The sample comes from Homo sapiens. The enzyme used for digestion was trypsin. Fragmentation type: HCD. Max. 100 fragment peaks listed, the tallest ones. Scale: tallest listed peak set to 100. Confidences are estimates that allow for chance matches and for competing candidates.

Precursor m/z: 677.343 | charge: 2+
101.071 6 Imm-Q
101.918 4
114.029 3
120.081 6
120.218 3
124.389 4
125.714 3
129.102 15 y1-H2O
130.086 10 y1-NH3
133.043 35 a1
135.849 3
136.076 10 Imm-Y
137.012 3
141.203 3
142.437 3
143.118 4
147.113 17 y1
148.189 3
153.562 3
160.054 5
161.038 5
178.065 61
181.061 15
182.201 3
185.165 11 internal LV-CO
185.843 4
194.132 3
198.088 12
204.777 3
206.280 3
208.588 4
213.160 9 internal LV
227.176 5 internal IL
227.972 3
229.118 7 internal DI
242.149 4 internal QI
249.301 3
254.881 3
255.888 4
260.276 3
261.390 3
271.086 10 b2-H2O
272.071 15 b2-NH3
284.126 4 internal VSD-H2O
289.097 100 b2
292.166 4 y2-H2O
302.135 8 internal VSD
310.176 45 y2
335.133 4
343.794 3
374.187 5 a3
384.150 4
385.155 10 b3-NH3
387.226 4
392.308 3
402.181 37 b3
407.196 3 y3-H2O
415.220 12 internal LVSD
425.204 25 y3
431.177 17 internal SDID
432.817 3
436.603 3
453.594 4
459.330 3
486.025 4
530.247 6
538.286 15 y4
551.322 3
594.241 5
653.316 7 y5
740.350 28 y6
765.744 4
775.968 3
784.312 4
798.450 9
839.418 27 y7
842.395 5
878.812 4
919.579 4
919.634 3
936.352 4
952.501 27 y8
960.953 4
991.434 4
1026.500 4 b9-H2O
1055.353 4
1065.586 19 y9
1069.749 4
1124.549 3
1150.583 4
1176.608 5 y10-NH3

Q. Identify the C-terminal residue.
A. Residue: lysine (K).

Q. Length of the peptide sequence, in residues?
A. It has 11 residues.

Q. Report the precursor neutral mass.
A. 1352.671 Da, the result of (m/z minus 1.00728) times 2.

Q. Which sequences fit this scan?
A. C[Carbamidomethyl]QILVSDIDYK
Conf.: 0.99